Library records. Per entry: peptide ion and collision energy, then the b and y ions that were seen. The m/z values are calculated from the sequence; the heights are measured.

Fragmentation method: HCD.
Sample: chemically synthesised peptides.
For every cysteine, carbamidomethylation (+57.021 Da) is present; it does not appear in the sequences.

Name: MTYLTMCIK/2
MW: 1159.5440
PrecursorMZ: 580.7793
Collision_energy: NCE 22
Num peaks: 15
147.113 5 y1
233.095 49 b2
260.197 2 y2
396.159 20 b3
420.228 7 y3
464.735 18 y7^2+
509.243 8 b4
515.259 6 y8^2+
551.268 18 y4
610.291 3 b5
652.316 69 y5
765.400 50 y6
928.463 100 y7
1014.446 1 b8
1029.511 31 y8

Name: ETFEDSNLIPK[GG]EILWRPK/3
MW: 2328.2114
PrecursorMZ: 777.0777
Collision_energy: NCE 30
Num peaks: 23
231.098 7 b2
244.166 4 y2
378.166 2 b3
400.267 6 y3
507.209 1 b4
586.346 9 y4
592.351 3 y8^2+
640.877 100 y9^2+
697.419 13 y10^2+
699.430 10 y5
753.961 3 y11^2+
810.983 4 y12^2+
812.514 6 y6
823.310 1 b7
854.499 11 y13^2+
912.012 17 y14^2+
936.395 2 b8
941.557 7 y7
976.534 13 y15^2+
1050.068 9 y16^2+
1183.695 2 y8
1280.747 42 y9
1393.831 4 y10

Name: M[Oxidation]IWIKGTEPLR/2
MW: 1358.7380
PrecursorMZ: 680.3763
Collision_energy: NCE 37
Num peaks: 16
175.119 28 y1
261.127 37 b2
385.256 44 y3
400.735 15 y7^2+
447.206 49 b3
457.277 2 y8^2+
514.298 5 y4
550.317 11 y9^2+
560.290 3 b4
606.859 2 y10^2+
615.346 9 y5
672.367 94 y6
800.462 100 y7
913.547 54 y8
1099.626 49 y9
1212.710 3 y10